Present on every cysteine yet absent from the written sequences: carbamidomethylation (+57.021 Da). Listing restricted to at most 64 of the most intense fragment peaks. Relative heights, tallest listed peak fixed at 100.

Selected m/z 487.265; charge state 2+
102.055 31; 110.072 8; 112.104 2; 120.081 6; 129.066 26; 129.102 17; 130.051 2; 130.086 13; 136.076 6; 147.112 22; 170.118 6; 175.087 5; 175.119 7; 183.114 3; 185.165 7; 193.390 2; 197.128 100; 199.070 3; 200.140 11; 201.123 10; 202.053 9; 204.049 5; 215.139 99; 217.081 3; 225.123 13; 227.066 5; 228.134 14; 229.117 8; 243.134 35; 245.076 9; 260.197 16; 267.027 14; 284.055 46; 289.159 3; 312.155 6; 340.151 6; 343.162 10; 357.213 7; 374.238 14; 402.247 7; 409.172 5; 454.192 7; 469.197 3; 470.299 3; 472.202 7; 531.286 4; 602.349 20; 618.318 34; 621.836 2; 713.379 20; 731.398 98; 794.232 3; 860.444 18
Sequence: EIEDLNIK
How sure: 99%
Mods: none | Theoretical neutral mass: 972.5128 Da | Share of listed intensity explained: 58% | Taxon: Danio rerio | Measured neutral mass: 972.515 Da
Peak annotations: y1 at 147.11, y2 at 260.20, y3 at 374.24, y5 at 602.35, y6 at 731.40, b2 at 243.13, y1-H2O at 129.10, y1-NH3 at 130.09, y3-NH3 at 357.21, y4-NH3 at 470.30, y6-H2O at 713.38, b2-H2O at 225.12, b4-H2O at 469.20, a1 at 102.06, a2 at 215.14, int(LN-CO) at 200.14, int(DL-CO) at 201.12, int(ED-CO) at 217.08, int(ED-H2O) at 227.07, int(LN) at 228.13, int(DL) at 229.12, int(ED) at 245.08, int(DLN) at 343.16, int(EDLN) at 472.20

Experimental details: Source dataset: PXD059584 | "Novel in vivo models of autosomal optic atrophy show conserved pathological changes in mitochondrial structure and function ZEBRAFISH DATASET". The sample derives from Danio rerio. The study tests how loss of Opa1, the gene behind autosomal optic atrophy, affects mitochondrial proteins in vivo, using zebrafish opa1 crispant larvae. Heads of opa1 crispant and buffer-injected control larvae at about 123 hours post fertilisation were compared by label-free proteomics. Recorded for this sample: material: larval heads. The enzyme used for digestion was trypsin. Data were collected on Q Exactive. Note that fragments of known charge are reported as if singly charged.